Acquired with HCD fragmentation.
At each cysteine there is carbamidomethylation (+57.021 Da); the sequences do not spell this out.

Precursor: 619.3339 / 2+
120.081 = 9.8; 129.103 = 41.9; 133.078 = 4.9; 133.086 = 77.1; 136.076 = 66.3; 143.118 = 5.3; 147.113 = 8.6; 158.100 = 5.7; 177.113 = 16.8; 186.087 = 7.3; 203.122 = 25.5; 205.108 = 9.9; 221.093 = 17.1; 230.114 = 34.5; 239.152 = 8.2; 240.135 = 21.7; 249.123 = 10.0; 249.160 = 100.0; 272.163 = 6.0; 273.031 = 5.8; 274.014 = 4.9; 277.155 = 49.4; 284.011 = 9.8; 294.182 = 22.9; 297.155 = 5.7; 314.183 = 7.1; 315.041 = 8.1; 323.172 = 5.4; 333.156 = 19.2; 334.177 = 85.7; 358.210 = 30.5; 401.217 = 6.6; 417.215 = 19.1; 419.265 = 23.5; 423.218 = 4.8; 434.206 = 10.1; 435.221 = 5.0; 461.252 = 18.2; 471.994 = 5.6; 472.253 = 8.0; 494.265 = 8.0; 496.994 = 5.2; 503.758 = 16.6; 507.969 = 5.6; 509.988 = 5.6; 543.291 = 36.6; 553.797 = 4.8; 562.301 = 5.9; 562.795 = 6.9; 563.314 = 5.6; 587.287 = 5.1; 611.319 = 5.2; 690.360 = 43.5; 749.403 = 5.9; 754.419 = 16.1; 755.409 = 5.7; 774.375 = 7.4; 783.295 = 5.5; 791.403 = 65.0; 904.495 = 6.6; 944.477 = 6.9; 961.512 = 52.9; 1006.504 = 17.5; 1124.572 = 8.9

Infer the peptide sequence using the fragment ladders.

From precursor m/z 619.3339 and charge 2+, the neutral mass comes to 1236.653 Da.

The y ladder begins at 19.018 (water plus a proton) and is read from the C-terminus:
y2 230.114: +211.096 = possibly N + P (order not shown)
y3 358.210: +128.096 = K
y5 543.291: +185.081 = possibly A + N, or G + Q (order not shown)
y6 690.360: +147.069 = F
y7 791.403: +101.043 = T
y8 904.495: +113.092 = L/I
y9 961.512: +57.017 = G
y10 1124.572: +163.060 = Y
Taking the last y ion from MH+ leaves 113.09 = L/I

b series (read from the N-terminus; start 1.007, a proton):
b2 277.155: +276.148 = possibly L/I + Y (order not shown)
b3 334.177: +57.022 = G

Together the steps give LYGLTF[185.081 Da]K[211.096 Da], with each open stretch written as its mass. I and L are not distinguished.

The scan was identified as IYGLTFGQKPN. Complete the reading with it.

GQ weighs 185.080, for the gap of 185.081.
PN weighs 211.096, for the gap of 211.096.
Whole peptide: calculated 1236.650 Da, measured 1236.653.

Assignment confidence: very strong, 99%
Assigned peaks: a2 (249.160), b3 (334.177), immonium Y (136.076), y7 (791.403), y9 (961.512), b2 (277.155), y6 (690.360), y5 (543.291), y2 (230.114), y3 (358.210), int FGQ (333.156), int FGQK (461.252), int YG (221.093), int TFGQ (434.206), int TF (249.123), immonium F (120.081), y10 (1124.572), y9-H2O(2+) (472.253), y7-NH3 (774.375), int GQ (186.087), int GQK (314.183), y10(2+) (562.795), y9-NH3 (944.477), y8 (904.495), int GLT (272.163), int YGLT (435.221)